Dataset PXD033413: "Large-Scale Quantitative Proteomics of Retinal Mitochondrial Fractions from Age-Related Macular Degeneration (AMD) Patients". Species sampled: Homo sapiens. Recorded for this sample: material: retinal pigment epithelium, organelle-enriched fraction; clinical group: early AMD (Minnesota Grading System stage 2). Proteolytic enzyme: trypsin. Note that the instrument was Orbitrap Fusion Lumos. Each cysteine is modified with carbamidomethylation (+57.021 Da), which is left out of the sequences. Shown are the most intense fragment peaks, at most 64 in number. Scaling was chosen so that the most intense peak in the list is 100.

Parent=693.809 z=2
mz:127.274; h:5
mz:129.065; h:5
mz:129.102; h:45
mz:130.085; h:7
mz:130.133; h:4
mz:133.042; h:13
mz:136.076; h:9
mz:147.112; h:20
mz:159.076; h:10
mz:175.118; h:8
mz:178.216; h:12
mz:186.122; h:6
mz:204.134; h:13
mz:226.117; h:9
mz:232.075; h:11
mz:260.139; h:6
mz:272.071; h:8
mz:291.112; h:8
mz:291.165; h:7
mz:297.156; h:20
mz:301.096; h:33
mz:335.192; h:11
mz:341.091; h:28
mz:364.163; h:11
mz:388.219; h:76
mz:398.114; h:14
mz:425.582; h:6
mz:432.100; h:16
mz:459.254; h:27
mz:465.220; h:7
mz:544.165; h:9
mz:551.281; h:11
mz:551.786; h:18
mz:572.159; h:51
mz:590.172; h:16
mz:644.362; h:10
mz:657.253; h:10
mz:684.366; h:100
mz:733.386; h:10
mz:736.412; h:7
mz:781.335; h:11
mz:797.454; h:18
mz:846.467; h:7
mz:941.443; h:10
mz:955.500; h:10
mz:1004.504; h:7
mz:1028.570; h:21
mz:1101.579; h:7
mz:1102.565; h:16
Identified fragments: 129.102 is y1-H2O, 130.085 is y1-NH3, 133.042 is imm C(cam), 147.112 is y1, 159.076 is internal GT, 186.122 is y2-H2O, 204.134 is y2, 226.117 is internal PQ, 272.071 is b2, 291.165 is y3, 297.156 is internal PQA, 388.219 is y4, 432.100 is b3, 459.254 is y5, 572.159 is b5-H2O, 590.172 is b5, 684.366 is y7, 797.454 is y8
What it could be: {"[Gln->pyro-Glu]-QCCGTLPQAPSGK": "high"}
Chemical formula: C56H91N17O20S2
Bond coverage: 9 of 12
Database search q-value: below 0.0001
Protein: Proton-coupled zinc antiporter SLC30A1 (SLC30A1, Q9Y6M5)
Position in protein: 445-457
Protein's organism: Homo sapiens
Order taken from the database: Q1-C2, G4-T5, P7-Q8